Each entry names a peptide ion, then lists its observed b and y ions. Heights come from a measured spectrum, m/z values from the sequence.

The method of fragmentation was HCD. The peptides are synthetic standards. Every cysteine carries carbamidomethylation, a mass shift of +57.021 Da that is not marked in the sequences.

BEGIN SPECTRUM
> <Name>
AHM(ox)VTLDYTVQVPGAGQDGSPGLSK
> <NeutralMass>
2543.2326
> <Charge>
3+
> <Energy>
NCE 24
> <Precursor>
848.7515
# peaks
209.103 | 20 (b2)
234.145 | 40 (y2)
356.139 | 10 (b3)
455.207 | 20 (b4)
474.218 | 20 (b8(2+))
501.303 | 110 (y5)
524.742 | 110 (b9(2+))
556.255 | 30 (b5)
574.276 | 90 (b10(2+))
585.791 | 999 (y13(2+))
635.325 | 110 (y14(2+))
638.306 | 220 (b11(2+))
645.357 | 70 (y7)
669.339 | 30 (b6)
687.840 | 180 (b12(2+))
699.355 | 20 (y15(2+))
760.384 | 30 (y8)
784.366 | 70 (b7)
888.442 | 20 (y9)
945.464 | 100 (y10)
947.429 | 80 (b8)
1016.501 | 20 (y11)
1048.477 | 120 (b9)
1073.522 | 40 (y12)
1147.545 | 80 (b10)
1170.575 | 959 (y13)
1269.643 | 50 (y14)
1275.604 | 100 (b11)
1374.672 | 180 (b12)
1397.702 | 20 (y15)
END SPECTRUM

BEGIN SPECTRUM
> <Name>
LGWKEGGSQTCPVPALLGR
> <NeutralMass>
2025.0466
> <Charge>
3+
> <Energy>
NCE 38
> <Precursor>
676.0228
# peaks
171.113 | 60 (b2)
175.119 | 100 (y1)
232.140 | 40 (y2)
313.703 | 110 (y6(2+))
345.224 | 60 (y3)
357.192 | 30 (b3)
458.309 | 90 (y4)
485.287 | 30 (b4)
522.759 | 10 (b10(2+))
529.346 | 90 (y5)
614.330 | 50 (b5)
626.398 | 999 (y6)
725.467 | 60 (y7)
728.373 | 40 (b7)
815.405 | 60 (b8)
822.520 | 859 (y8)
943.463 | 50 (b9)
982.550 | 100 (y9)
1044.511 | 30 (b10)
1083.598 | 30 (y10)
1204.542 | 20 (b11)
END SPECTRUM

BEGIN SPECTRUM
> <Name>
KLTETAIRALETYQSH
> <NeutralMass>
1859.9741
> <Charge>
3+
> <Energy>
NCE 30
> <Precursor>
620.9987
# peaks
156.077 | 649 (y1)
242.186 | 140 (b2)
243.109 | 370 (y2)
343.234 | 30 (b3)
371.167 | 60 (y3)
457.277 | 20 (b8(2+))
472.277 | 10 (b4)
492.795 | 10 (b9(2+))
534.231 | 40 (y4)
549.338 | 20 (b10(2+))
552.775 | 20 (y9(2+))
609.317 | 150 (y10(2+))
613.859 | 50 (b11(2+))
635.278 | 70 (y5)
644.361 | 10 (b6)
644.836 | 50 (y11(2+))
664.383 | 70 (b12(2+))
695.360 | 170 (y12(2+))
745.914 | 60 (b13(2+))
759.881 | 150 (y13(2+))
764.321 | 50 (y6)
809.944 | 110 (b14(2+))
810.405 | 999 (y14(2+))
853.460 | 90 (b15(2+))
866.947 | 500 (y15(2+))
877.405 | 20 (y7)
948.442 | 20 (y8)
1490.821 | 10 (b13)
END SPECTRUM

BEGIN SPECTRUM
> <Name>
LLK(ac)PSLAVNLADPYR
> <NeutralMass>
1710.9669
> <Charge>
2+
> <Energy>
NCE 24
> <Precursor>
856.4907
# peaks
227.175 | 40 (b2)
397.281 | 679 (b3)
435.235 | 140 (y3)
550.262 | 50 (y4)
581.366 | 10 (b5)
621.299 | 30 (y5)
658.354 | 130 (y12(2+))
694.450 | 30 (b6)
734.383 | 20 (y6)
743.407 | 490 (y13(2+))
765.487 | 30 (b7)
799.949 | 10 (y14(2+))
848.426 | 70 (y7)
864.555 | 20 (b8)
947.495 | 60 (y8)
1018.532 | 100 (y9)
1131.616 | 30 (y10)
1162.719 | 10 (b11)
1218.648 | 30 (y11)
1277.746 | 20 (b12)
1315.700 | 999 (y12)
1485.806 | 20 (y13)
END SPECTRUM

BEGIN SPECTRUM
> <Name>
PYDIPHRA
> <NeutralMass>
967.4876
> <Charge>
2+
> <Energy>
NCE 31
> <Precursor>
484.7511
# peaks
240.638 | 20 (y4(2+))
246.156 | 50 (y2)
261.123 | 120 (b2)
376.150 | 719 (b3)
383.215 | 40 (y3)
480.268 | 999 (y4)
489.234 | 40 (b4)
593.352 | 490 (y5)
708.379 | 619 (y6)
871.442 | 480 (y7)
END SPECTRUM

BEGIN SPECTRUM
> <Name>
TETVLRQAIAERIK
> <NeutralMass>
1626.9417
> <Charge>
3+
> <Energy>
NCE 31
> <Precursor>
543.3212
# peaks
147.113 | 10 (y1)
231.098 | 190 (b2)
308.692 | 10 (y5(2+))
332.145 | 30 (b3)
414.732 | 20 (b7(2+))
416.298 | 10 (y3)
545.341 | 20 (y4)
599.375 | 140 (y10(2+))
616.378 | 130 (y5)
648.909 | 190 (y11(2+))
699.433 | 999 (y12(2+))
729.462 | 40 (y6)
763.954 | 100 (y13(2+))
800.499 | 20 (y7)
899.495 | 30 (b8)
END SPECTRUM

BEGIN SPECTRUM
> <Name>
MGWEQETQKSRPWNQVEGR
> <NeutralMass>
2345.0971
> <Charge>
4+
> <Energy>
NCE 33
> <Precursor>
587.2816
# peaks
175.119 | 185 (y1)
189.069 | 123 (b2)
232.140 | 222 (y2)
361.183 | 74 (y3)
375.149 | 49 (b3)
460.251 | 74 (y4)
493.246 | 49 (y8(2+))
529.278 | 62 (y13(3+))
571.297 | 148 (y9(2+))
572.292 | 111 (y14(3+))
588.310 | 740 (y5)
614.813 | 321 (y10(2+))
614.978 | 173 (y15(3+))
657.993 | 432 (y16(3+))
678.860 | 382 (y11(2+))
720.019 | 308 (y17(3+))
739.026 | 999 (y18(3+))
742.889 | 259 (y12(2+))
793.413 | 567 (y13(2+))
857.935 | 592 (y14(2+))
921.964 | 456 (y15(2+))
985.485 | 86 (y8)
986.485 | 518 (y16(2+))
END SPECTRUM

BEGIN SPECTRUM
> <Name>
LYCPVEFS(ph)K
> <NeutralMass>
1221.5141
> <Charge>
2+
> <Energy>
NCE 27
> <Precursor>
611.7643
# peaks
147.113 | 190 (y1)
277.155 | 609 (b2)
314.111 | 50 (y2)
437.185 | 589 (b3)
473.691 | 170 (y7(2+))
555.222 | 50 (y8(2+))
786.343 | 999 (y6)
946.374 | 569 (y7)
1109.437 | 100 (y8)
END SPECTRUM

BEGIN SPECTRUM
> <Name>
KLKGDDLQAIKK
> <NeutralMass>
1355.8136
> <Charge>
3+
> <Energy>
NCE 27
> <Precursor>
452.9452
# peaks
147.113 | 287 (y1)
230.168 | 53 (y4(2+))
242.186 | 181 (b2)
271.668 | 43 (b5(2+))
275.208 | 255 (y2)
294.197 | 106 (y5(2+))
329.182 | 213 (b6(2+))
350.739 | 361 (y6(2+))
370.281 | 53 (b3)
385.724 | 266 (b7(2+))
388.292 | 213 (y3)
408.253 | 117 (y7(2+))
449.753 | 223 (b8(2+))
459.329 | 999 (y4)
485.272 | 138 (b9(2+))
494.277 | 159 (y9(2+))
541.814 | 43 (b10(2+))
542.330 | 96 (b5)
558.325 | 606 (y10(2+))
587.388 | 478 (y5)
605.861 | 85 (b11(2+))
614.867 | 680 (y11(2+))
657.357 | 340 (b6)
700.472 | 64 (y6)
770.441 | 202 (b7)
815.499 | 32 (y7)
898.499 | 21 (b8)
969.536 | 74 (b9)
987.547 | 96 (y9)
1082.620 | 85 (b10)
END SPECTRUM

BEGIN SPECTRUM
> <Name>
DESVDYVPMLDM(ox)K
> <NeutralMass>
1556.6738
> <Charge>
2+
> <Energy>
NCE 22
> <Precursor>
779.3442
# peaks
245.077 | 140 (b2)
294.148 | 40 (y2)
332.109 | 140 (b3)
409.175 | 70 (y3)
431.177 | 40 (b4)
522.259 | 30 (y4)
564.259 | 40 (y9(2+))
613.793 | 10 (y10(2+))
653.300 | 20 (y5)
657.309 | 40 (y11(2+))
709.268 | 120 (b6)
750.352 | 999 (y6)
808.336 | 200 (b7)
849.421 | 250 (y7)
1012.484 | 170 (y8)
1127.511 | 480 (y9)
1149.513 | 20 (b10)
1226.580 | 90 (y10)
1313.612 | 70 (y11)
END SPECTRUM

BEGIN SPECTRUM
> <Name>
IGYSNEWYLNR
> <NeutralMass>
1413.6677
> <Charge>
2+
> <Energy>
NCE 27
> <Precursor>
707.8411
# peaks
171.113 | 140 (b2)
175.119 | 140 (y1)
289.162 | 320 (y2)
334.176 | 120 (b3)
402.246 | 380 (y3)
421.208 | 60 (b4)
497.741 | 10 (y7(2+))
535.251 | 30 (b5)
541.257 | 20 (y8(2+))
565.309 | 699 (y4)
622.788 | 130 (y9(2+))
651.299 | 60 (y10(2+))
664.294 | 70 (b6)
751.389 | 999 (y5)
850.373 | 40 (b7)
880.431 | 390 (y6)
994.474 | 529 (y7)
1013.436 | 50 (b8)
1081.506 | 989 (y8)
1244.569 | 210 (y9)
1301.591 | 649 (y10)
END SPECTRUM

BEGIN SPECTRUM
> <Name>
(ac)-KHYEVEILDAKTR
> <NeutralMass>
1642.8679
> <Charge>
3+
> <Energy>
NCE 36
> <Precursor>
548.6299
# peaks
171.113 | 90 (b1)
175.119 | 260 (y1)
202.634 | 20 (y3(2+))
238.153 | 160 (y4(2+))
276.167 | 200 (y2)
295.666 | 80 (y5(2+))
300.642 | 20 (b4(2+))
308.172 | 40 (b2)
350.177 | 30 (b5(2+))
352.208 | 110 (y6(2+))
404.262 | 190 (y3)
408.751 | 30 (y7(2+))
414.698 | 60 (b6(2+))
471.235 | 120 (b3)
473.272 | 10 (y8(2+))
475.299 | 789 (y4)
522.806 | 20 (y9(2+))
590.326 | 999 (y5)
600.278 | 140 (b4)
668.859 | 10 (y11(2+))
699.346 | 120 (b5)
703.410 | 609 (y6)
737.388 | 10 (y12(2+))
816.494 | 180 (y7)
828.389 | 290 (b6)
941.473 | 90 (b7)
945.536 | 100 (y8)
1044.605 | 50 (y9)
1173.647 | 30 (y10)
1336.711 | 20 (y11)
END SPECTRUM

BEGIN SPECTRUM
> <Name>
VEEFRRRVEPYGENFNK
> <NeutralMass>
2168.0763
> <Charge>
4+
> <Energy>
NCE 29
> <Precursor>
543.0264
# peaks
147.113 | 343 (y1)
229.118 | 62 (b2)
261.156 | 125 (y2)
358.161 | 31 (b3)
358.205 | 31 (b8(3+))
401.219 | 796 (b9(3+))
408.224 | 62 (y3)
409.219 | 16 (b6(2+))
433.570 | 125 (b10(3+))
484.727 | 62 (y8(2+))
487.925 | 250 (b11(3+))
506.932 | 187 (b12(3+))
522.267 | 203 (y4)
549.946 | 562 (b13(3+))
555.625 | 47 (y13(3+))
587.960 | 999 (b14(3+))
601.325 | 156 (b9(2+))
604.648 | 94 (y14(3+))
636.983 | 281 (b15(3+))
647.662 | 31 (y15(3+))
651.310 | 62 (y5)
674.998 | 421 (b16(3+))
690.677 | 94 (y16(3+))
708.331 | 172 (y6)
759.894 | 62 (b12(2+))
824.416 | 140 (b13(2+))
881.437 | 468 (b14(2+))
954.971 | 94 (b15(2+))
968.447 | 156 (y8)
END SPECTRUM

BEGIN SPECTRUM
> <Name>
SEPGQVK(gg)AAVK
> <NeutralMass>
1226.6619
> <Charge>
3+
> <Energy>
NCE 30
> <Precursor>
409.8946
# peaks
147.113 | 330 (y1)
217.082 | 539 (b2)
246.181 | 140 (y2)
317.218 | 100 (y3)
365.235 | 30 (y6(2+))
388.255 | 250 (y4)
429.264 | 20 (y7(2+))
457.775 | 40 (y8(2+))
499.215 | 20 (b5)
506.301 | 999 (y9(2+))
630.393 | 250 (y5)
729.462 | 210 (y6)
857.520 | 110 (y7)
914.542 | 330 (y8)
END SPECTRUM